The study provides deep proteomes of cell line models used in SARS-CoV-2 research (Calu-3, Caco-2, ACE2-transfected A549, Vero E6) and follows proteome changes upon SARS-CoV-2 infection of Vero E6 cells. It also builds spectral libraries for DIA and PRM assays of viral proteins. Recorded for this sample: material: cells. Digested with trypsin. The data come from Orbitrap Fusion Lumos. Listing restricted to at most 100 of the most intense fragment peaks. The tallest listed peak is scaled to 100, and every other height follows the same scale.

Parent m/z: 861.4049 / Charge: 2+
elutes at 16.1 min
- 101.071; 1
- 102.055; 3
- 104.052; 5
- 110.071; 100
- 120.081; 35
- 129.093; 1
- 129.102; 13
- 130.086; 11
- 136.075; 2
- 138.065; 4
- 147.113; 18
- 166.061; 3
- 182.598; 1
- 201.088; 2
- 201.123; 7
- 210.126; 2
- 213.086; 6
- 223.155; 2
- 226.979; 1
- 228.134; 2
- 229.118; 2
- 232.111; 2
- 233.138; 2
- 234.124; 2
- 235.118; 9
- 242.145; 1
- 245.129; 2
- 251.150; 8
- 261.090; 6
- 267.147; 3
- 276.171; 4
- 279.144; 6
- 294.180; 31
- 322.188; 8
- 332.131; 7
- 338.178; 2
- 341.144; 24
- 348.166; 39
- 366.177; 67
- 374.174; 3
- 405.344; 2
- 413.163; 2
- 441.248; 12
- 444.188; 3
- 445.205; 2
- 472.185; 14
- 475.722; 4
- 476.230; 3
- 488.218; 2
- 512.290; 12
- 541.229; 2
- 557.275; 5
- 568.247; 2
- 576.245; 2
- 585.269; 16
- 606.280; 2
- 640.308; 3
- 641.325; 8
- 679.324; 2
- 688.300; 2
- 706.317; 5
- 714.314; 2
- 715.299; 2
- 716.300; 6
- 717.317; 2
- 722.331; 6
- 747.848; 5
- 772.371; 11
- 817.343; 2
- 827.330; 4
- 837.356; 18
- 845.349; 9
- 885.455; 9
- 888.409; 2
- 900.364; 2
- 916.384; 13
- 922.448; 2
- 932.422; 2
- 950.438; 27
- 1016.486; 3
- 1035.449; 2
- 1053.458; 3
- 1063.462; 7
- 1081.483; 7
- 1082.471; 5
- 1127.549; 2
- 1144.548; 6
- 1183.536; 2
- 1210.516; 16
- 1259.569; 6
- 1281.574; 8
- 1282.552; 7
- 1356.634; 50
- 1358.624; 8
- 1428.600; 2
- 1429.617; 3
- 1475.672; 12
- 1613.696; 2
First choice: DLHPDQMLMEAFFK, very high
Modified residues: none
Calculated mass: 1720.7953 Da
Precursor mass error: -0.0 ppm
Share of listed intensity explained: 80%
Bond coverage: 12 of 13
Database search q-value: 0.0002
Observed mass: 1720.795 Da
Marked peaks: 147.113 = y1, 294.180 = y2, 441.248 = y3, 512.290 = y4, 641.325 = y5, 772.371 = y6, 885.455 = y7, 1016.486 = y8, 1144.548 = y9, 1259.569 = y10, 1356.634 = y11, 229.118 = b2, 366.177 = b3, 706.317 = b6, 837.356 = b7, 950.438 = b8, 475.722 = b8++, 1081.483 = b9, 1210.516 = b10, 1281.574 = b11, 1428.600 = b12, 129.102 = y1-H2O, 130.086 = y1-NH3, 276.171 = y2-H2O, 1475.672 = y12-H2O, 348.166 = b3-H2O, 688.300 = b6-H2O, 932.422 = b8-H2O, 1063.462 = b9-H2O, 201.123 = a2, 338.178 = a3, 922.448 = a8, 201.088 = internal EA, 213.086 = internal PD, 223.155 = internal LH-CO, 235.118 = internal HP, 245.129 = internal ML, 251.150 = internal LH, 261.090 = internal ME, 341.144 = internal PDQ, 374.174 = internal LME, 472.185 = internal PDQM, 488.218 = internal DQML, 585.269 = internal PDQML, 101.071 = immonium Q, 102.055 = immonium E, 104.052 = immonium M, 110.071 = immonium H, 120.081 = immonium F